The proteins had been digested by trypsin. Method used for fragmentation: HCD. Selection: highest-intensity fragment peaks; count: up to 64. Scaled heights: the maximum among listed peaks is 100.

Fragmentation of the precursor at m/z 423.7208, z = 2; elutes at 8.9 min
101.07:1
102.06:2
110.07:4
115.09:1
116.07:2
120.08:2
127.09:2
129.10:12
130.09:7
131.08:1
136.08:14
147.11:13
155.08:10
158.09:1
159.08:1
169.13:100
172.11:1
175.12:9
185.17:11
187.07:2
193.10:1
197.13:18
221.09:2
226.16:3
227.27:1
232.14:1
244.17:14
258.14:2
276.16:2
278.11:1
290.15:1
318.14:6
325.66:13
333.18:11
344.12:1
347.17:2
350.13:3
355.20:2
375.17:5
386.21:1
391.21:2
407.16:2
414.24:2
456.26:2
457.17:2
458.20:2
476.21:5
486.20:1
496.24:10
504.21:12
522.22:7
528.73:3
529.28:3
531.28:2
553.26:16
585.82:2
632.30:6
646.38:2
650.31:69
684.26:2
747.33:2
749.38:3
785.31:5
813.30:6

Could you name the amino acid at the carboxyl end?
K, that is, lysine.

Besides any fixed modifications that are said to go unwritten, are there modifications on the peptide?
No, nothing to report.

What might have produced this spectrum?
PVPGYGEK (99%)

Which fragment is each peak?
{"102.06": "immonium E", "127.09": "PG-CO internal", "129.10": "y1-H2O", "130.09": "y1-NH3", "136.08": "immonium Y", "147.11": "y1", "155.08": "PG internal", "159.08": "GE-CO internal", "169.13": "a2", "187.07": "GE internal", "193.10": "GY-CO internal", "197.13": "b2", "221.09": "GY internal", "258.14": "y2-H2O", "276.16": "y2", "278.11": "GYG internal", "318.14": "PGY internal", "325.66": "y6^2+", "333.18": "y3", "350.13": "YGE internal", "375.17": "PGYG internal", "407.16": "GYGE internal", "496.24": "y4", "504.21": "PGYGE internal", "553.26": "y5", "632.30": "y6-H2O", "650.31": "y6", "749.38": "y7"}

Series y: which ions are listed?
y1, y2, y3, y4, y5, y6 and y7.

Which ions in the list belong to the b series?
b2.

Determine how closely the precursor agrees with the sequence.
The expected m/z is 423.7214, making the error -1.5 ppm.